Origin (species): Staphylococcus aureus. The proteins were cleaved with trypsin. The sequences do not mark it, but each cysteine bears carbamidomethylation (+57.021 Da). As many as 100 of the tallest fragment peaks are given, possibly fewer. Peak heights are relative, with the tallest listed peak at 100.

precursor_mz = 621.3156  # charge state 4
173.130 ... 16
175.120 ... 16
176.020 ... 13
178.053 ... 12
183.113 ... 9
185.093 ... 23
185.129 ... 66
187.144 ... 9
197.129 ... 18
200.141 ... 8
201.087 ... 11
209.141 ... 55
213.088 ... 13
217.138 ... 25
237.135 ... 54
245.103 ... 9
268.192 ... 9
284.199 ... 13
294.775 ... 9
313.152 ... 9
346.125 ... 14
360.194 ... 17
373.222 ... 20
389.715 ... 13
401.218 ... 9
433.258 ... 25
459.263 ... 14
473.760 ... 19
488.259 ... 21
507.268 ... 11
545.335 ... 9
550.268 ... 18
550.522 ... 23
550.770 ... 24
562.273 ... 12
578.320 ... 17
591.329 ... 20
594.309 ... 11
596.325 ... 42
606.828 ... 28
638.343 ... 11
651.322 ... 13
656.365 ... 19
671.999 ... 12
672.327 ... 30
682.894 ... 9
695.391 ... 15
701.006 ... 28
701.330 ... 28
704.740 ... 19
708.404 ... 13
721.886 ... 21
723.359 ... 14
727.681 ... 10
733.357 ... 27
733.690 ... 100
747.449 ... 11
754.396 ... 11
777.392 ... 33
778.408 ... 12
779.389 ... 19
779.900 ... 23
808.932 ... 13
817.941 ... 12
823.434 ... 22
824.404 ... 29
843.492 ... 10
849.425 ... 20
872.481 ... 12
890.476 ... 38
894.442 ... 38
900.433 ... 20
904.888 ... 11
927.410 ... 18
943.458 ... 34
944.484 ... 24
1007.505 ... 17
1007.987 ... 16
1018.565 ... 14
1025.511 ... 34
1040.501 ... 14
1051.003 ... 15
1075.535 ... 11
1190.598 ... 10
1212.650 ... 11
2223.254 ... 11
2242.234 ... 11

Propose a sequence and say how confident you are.
HVPVYVTEDMVGHKLGEFAPTR
Reliability: 0.90

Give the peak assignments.
y1 (175.120); a2 (209.141); b2 (237.135); int. TED (346.125); int. PVY (360.194); y3 (373.222); b7-H2O 2+ (389.715); b4 (433.258); int. VPVY (459.263); y10 2+ (578.320); y5 (591.329); b5 (596.325); y11 2+ (606.828); y12 2+ (656.365); b6 (695.391); y13 2+ (721.886); y7 (777.392); y14 2+ (779.389); y8 (890.476); y16 2+ (894.442); y9 (1018.565); y18 2+ (1025.511); b9 (1040.501); y11 (1212.650)

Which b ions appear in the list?
b2, b4, b5, b6 and b9.

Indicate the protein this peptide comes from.
Small ribosomal subunit protein uS19 (rpsS, P66493), residues 57 to 78.

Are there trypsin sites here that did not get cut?
1, namely after K14.